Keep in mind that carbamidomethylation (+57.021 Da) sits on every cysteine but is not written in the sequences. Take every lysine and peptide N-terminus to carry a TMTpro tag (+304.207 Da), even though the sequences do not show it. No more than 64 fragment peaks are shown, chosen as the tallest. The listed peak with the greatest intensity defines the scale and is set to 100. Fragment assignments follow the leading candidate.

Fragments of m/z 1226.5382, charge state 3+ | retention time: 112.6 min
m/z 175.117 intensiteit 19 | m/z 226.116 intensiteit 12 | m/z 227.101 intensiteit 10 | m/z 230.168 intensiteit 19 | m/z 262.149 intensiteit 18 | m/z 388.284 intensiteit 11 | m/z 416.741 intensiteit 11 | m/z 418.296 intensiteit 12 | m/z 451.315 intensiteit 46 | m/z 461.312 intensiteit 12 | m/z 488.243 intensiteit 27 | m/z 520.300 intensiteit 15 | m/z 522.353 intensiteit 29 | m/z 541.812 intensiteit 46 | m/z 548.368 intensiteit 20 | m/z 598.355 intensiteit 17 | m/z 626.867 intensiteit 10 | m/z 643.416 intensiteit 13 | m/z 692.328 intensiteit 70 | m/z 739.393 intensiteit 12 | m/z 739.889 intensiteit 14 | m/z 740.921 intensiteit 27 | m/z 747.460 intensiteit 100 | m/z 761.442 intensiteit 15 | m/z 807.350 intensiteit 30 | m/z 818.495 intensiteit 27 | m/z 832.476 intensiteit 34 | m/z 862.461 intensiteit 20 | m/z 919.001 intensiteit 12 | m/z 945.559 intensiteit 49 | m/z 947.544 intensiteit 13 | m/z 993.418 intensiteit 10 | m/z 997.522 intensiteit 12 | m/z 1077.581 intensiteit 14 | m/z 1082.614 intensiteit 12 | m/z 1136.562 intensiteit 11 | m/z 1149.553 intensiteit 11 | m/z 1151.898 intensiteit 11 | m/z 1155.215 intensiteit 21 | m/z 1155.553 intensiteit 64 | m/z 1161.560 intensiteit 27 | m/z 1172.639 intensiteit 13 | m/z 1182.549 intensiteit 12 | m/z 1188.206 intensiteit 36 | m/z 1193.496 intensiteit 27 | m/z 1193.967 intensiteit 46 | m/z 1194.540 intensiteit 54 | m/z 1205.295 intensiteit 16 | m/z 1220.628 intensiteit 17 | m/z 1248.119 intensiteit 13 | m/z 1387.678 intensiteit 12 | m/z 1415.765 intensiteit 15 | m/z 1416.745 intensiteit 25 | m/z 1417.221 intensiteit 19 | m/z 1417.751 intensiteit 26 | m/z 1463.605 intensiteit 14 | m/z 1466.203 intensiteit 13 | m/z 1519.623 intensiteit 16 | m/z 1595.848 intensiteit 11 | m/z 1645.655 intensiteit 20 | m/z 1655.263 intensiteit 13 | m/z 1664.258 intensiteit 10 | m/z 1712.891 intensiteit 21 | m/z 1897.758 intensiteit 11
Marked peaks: y1 175.117, y2 262.149, y4 488.243, y6 692.328, y7 807.350, y9 993.418, y11 1193.496, y15 1519.623, b2 520.300, b4 761.442, b5 832.476, b6 945.559, b7 1082.614, b7++ 541.812, b8++ 598.355, b9++ 626.867, b11++ 740.921, y17-H3PO4 1645.655, b14-H3PO4++ 862.461, b15-H3PO4++ 919.001, b20-H3PO4++ 1136.562
Possible identities:
1. SQLQALHIGLDSSS[Phospho]IGS[Phospho]GPGDAEADDGFPESR, tentative, 40%
2. SQLQALHIGLDS[Phospho]SSIGS[Phospho]GPGDAEADDGFPESR, speculative, 30%
3. SQLQALHIGLDSS[Phospho]SIGS[Phospho]GPGDAEADDGFPESR, speculative, 25%
Source protein: Rho-associated protein kinase 2 (ROCK2, O75116); Position in protein: 1121-1152; Taxon: Homo sapiens

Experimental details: The study's record names Homo sapiens and Bos taurus. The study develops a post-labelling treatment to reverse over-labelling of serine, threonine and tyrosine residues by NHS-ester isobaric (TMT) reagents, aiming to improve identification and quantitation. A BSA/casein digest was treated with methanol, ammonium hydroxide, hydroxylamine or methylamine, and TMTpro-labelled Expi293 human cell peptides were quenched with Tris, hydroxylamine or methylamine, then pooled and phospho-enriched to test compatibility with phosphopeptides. Cleaved with trypsin. Spectra were acquired by HCD fragmentation; the instrument was Orbitrap Ascend.